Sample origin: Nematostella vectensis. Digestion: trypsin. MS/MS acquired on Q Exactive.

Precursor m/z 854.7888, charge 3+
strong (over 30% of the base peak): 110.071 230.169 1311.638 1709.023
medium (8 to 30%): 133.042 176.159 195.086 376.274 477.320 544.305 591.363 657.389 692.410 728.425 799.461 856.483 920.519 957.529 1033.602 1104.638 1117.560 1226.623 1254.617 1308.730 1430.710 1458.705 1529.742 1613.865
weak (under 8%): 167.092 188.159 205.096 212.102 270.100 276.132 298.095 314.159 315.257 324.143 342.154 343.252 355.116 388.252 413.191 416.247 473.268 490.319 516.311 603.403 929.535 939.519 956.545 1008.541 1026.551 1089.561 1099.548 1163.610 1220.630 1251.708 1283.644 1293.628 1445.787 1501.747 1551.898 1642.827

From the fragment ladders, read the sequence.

Precursor m/z = 854.7888, charge = 3+, neutral mass = 2561.345 Da.

y ladder (C-terminus first), start = water + proton (19.018):
y1 376.274: +357.256 = K(+229.16)
y2 477.320: +101.046 = T
y3 591.363: +114.043 = N
y4 692.410: +101.047 = T
y6 920.519: +228.109 = tentatively D + L/I, or E + V, or M + P, order unknown
y7 1033.602: +113.083 = L/I
y8 1104.638: +71.036 = A
y9 1251.708: +147.070 = F
y10 1308.730: +57.022 = G
y11 1445.787: +137.057 = H
Step from the final y ion to the whole peptide (MH+): 1116.56 = a stretch that the mass alone does not identify

b ladder, read from the N-terminal end, beginning with a proton (1.007):
b1 416.247: +415.240 = W with the terminal +229.16
b2 473.268: +57.021 = G
b3 544.305: +71.037 = A
b4 657.389: +113.084 = L/I
b5 728.425: +71.036 = A
b6 799.461: +71.036 = A
b7 856.483: +57.022 = G
b8 957.529: +101.046 = T
b9 1117.560: +160.031 = C(+57.02)
b10 1254.617: +137.057 = H
b11 1311.638: +57.021 = G
b12 1458.705: +147.067 = F
b13 1529.742: +71.037 = A
b14 1642.827: +113.085 = L/I

Reading, N- to C-terminus: [+229.1629]-WGALAAGTC[+57.0215]HGFAL<228.109>TNTK[+229.1629] (unresolved stretches are given as masses). Read L as L or I.

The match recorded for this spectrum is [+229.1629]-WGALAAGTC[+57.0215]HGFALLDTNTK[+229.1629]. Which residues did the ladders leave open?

LD accounts for the 228.109 gap (calc. 228.111).
Calculated mass 2561.347 Da; observed 2561.345 Da.

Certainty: 99%
Fragment ions:
ion	m/z
H immonium	110.071
C(cam) immonium	133.042
int(HG-CO)	167.092
int(HG)	195.086
int(GF)	205.096
whole tag	230.169
int(C[+57.0215]H-CO)	270.100
int(GFA)	276.132
int(C[+57.0215]H)	298.095
int(HGF)	342.154
int(C[+57.0215]HG)	355.116
y1	376.274
a1	388.252
int(HGFA)	413.191
b1	416.247
b2	473.268
y2	477.320
a3	516.311
b3	544.305
y3	591.363
b4	657.389
y4	692.410
b5	728.425
b6	799.461
b7	856.483
y6	920.519
a8	929.535
b8-H2O	939.519
b8	957.529
y7	1033.602
a9	1089.561
b9-H2O	1099.548
y8	1104.638
b9	1117.560
a10	1226.623
y9	1251.708
b10	1254.617
a11	1283.644
b11-H2O	1293.628
y10	1308.730
b11	1311.638
a12	1430.710
y11	1445.787
b12	1458.705
a13	1501.747
b13	1529.742
b14	1642.827